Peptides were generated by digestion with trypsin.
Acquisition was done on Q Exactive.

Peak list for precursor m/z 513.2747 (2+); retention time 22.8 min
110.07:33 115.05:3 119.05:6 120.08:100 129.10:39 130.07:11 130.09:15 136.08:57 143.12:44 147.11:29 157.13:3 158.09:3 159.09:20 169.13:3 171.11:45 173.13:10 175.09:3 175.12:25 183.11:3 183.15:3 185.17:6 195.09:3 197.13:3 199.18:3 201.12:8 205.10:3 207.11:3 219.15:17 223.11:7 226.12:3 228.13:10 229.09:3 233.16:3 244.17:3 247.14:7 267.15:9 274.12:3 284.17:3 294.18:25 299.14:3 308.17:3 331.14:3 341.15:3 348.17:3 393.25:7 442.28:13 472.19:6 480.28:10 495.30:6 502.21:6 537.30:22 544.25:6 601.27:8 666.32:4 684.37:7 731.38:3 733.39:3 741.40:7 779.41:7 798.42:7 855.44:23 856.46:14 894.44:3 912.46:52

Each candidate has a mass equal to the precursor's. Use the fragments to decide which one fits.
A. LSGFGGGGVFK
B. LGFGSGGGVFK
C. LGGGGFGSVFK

C; LGGGGFGSVFK.

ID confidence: 99%
Peak identities:
m/z 147.11: y1 +K
m/z 294.18: y2 +F
m/z 393.25: y3 +V
m/z 480.28: y4 +S
m/z 537.30: y5 +G
m/z 684.37: y6 +F
m/z 741.40: y7 +G
m/z 798.42: y8 +G
m/z 855.44: y9 +G
m/z 912.46: y10 +G
m/z 171.11: b2 +LG
m/z 228.13: b3 +G
m/z 129.10: y1-H2O
m/z 130.09: y1-NH3
m/z 894.44: y10-H2O
m/z 267.15: b4-H2O
m/z 143.12: a2
m/z 115.05: int. GG
m/z 205.10: int. GF
m/z 219.15: int. VF-CO
m/z 229.09: int. GGGG
m/z 247.14: int. VF
m/z 120.08: F immonium